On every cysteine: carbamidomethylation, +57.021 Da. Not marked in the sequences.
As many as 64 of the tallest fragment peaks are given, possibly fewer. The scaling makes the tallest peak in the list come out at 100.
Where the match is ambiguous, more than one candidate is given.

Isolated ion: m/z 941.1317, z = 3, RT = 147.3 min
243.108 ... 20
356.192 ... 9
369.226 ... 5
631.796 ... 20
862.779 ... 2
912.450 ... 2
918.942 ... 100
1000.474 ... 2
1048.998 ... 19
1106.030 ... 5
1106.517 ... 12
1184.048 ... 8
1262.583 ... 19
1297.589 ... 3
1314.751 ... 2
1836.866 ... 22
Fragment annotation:
m/z 369.226: y(3) +PPR
m/z 1297.589: y(11)
m/z 1836.866: y(16)
m/z 918.942: y(16)²⁺
m/z 1000.474: y(17)²⁺ +Y
m/z 1184.048: y(21)²⁺
m/z 243.108: b(3) +GNA
m/z 356.192: b(4) +L
m/z 1048.998: b(20)²⁺
m/z 1106.030: b(21)²⁺ +N
Putative peptide: GNALVGVNPYPPTMIGYNTHNQNPPR (prob. 0.90)
PTMs: none
Formula: C124H189N37O37S
Calculated monoisotopic mass: 2820.3766 Da
Error: -1.2 ppm
Explained intensity: 77%
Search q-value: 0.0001
Protein's organism: Pseudomonas putida
Neutral mass: 2820.373 Da

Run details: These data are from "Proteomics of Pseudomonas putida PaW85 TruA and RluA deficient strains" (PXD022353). Origin (species): Pseudomonas putida KT2440. The sample: strain: PaW85 (KT2440 isogenic); material: whole cells; genotype: wild type; medium: M9 glucose + casamino acids; time: mid-log phase. Proteins were proteolysed with trypsin. The instrument was LTQ Orbitrap XL.